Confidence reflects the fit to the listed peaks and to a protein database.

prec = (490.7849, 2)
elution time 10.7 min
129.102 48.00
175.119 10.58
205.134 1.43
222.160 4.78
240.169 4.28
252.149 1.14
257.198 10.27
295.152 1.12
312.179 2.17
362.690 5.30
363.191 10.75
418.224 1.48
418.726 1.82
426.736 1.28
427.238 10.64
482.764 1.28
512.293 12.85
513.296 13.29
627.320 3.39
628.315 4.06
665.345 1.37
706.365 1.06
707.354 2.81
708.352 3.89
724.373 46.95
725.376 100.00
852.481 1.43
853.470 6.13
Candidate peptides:
1) KKPDSIHR - 0.50
2) KKPDSLHR - 0.50
Mass alone cannot separate the I and L versions.
Observed mass: 979.555 Da
Peaks accounted for (top candidate): 724.373 (y6+) | 512.293 (y4+) | 175.119 (y1+) | 257.198 (b2+) | 362.690 (y6++) | 240.169 (b2-NH3+) | 627.320 (y5+) | 312.179 (y2+) | 418.224 (y7-NH3++) | 426.736 (y7++) | 295.152 (y2-NH3+) | 706.365 (y6-H2O+)

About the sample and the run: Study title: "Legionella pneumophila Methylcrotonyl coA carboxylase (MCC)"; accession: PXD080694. The study's record names Legionella pneumophila subsp. pneumophila and Legionella pneumophila subsp. pneumophila str. Philadelphia 1. Recorded for this sample: strain: Philadelphia 1 (ATCC 33152); extract: StrepXT affinity purification, SDS-PAGE gel band. The digesting enzyme was trypsin. Which instrument? Orbitrap Exploris 240.